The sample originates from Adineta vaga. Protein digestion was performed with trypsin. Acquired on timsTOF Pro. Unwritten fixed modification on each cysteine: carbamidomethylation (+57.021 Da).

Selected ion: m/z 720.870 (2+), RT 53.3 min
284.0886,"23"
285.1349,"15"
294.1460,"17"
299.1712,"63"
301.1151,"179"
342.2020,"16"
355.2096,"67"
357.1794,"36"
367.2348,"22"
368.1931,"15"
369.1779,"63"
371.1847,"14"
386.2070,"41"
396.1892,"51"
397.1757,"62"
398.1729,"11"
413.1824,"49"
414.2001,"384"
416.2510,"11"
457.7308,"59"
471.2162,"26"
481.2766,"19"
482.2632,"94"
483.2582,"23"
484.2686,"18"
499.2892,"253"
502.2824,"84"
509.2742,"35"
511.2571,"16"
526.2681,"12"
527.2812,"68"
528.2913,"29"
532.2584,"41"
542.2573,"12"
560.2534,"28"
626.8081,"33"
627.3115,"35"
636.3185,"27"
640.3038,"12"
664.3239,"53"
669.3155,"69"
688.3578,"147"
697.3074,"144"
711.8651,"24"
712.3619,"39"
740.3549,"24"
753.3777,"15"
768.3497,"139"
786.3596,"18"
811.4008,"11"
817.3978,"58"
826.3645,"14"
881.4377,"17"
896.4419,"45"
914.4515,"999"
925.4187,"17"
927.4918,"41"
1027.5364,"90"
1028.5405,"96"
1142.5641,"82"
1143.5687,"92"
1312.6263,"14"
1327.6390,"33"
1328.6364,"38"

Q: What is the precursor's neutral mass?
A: 1439.725 Da, where the mass equals 2 times (m/z − 1.00728).

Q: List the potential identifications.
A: {"IGQDIPEWFHAK": "very strong"}

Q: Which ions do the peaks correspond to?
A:
285.1349 → internal FH
299.1712 → b3
301.1151 → internal GQD
355.2096 → y3
357.1794 → internal QDI
396.1892 → b4-H2O
397.1757 → b4-NH3
413.1824 → internal PEW
414.2001 → b4
457.7308 → y7^2+
471.2162 → internal WFH
484.2686 → y4-H2O
499.2892 → a5
502.2824 → y4
509.2742 → b5-H2O
526.2681 → internal IPEW
527.2812 → b5
560.2534 → internal PEWF
626.8081 → y10-H2O^2+
627.3115 → y10-H2O^2+ M+1
664.3239 → y11^2+
688.3578 → y5
697.3074 → internal PEWFH
711.8651 → parent-H2O^2+
712.3619 → parent-NH3^2+
753.3777 → b7
768.3497 → internal PEWFHA
817.3978 → y6
896.4419 → y7-H2O
914.4515 → y7
1027.5364 → y8
1028.5405 → y8 M+1
1142.5641 → y9
1143.5687 → y9 M+1
1327.6390 → y11
1328.6364 → y11 M+1

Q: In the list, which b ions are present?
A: b3, b4, b5 and b7.

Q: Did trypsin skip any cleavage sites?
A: Zero missed sites.

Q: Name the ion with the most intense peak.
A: The signal at m/z 914.4515 corresponds to y7, namely the last 7 residues (PEWFHAK), charge 1+.